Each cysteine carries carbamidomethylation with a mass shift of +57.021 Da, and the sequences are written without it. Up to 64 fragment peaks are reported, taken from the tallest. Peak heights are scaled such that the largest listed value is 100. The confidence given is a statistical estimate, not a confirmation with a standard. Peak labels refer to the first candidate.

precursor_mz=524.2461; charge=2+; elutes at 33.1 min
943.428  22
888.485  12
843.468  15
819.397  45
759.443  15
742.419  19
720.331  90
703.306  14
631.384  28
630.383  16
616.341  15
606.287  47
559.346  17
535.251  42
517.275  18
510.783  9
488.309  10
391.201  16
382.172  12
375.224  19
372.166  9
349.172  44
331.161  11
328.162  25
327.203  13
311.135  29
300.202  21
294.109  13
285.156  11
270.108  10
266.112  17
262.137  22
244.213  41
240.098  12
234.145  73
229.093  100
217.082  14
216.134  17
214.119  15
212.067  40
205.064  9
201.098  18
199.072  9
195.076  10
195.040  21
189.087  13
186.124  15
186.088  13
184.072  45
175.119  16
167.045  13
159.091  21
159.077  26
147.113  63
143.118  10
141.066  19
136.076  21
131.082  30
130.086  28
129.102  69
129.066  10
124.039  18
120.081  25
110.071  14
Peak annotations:
229.093,b2
720.331,y6
234.145,y2
129.102,y1-H2O
147.113,y1
606.287,y5
819.397,y7
349.172,y3
535.251,y4
212.067,b2-NH3
311.135,b3-NH3
130.086,y1-NH3
328.162,b3
159.091,immonium W
201.098,a2
216.134,y2-H2O
186.124,NV-CO internal
214.119,NV internal
703.306,y6-NH3
186.088,NA internal
331.161,y3-H2O
285.156,VNA internal
372.166,NAW internal
Top candidate: NNVNAWDSK
Confidence: 0.99
Modifications: none | Molecular formula: C44H66N14O16 | Mass error: -0.5 ppm | From protein: Ubiquitin carboxyl-terminal hydrolase (EHI_012290, C4LTM2)

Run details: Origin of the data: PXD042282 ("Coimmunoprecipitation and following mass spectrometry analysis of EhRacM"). The sample was obtained from Entamoeba histolytica HM-1:IMSS. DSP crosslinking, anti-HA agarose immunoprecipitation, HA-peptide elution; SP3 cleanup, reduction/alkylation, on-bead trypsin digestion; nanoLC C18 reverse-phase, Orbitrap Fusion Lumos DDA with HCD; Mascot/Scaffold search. Experimental condition: strain: HM-1:IMSS; material: trophozoites; genotype: HA-EhRacM overexpression; treatment: DSP crosslinking; medium: BIS medium; extract: anti-HA co-immunoprecipitation eluate. The protein sample was treated with trypsin for digestion. The mass spectrometer used for acquisition was Orbitrap Fusion Lumos.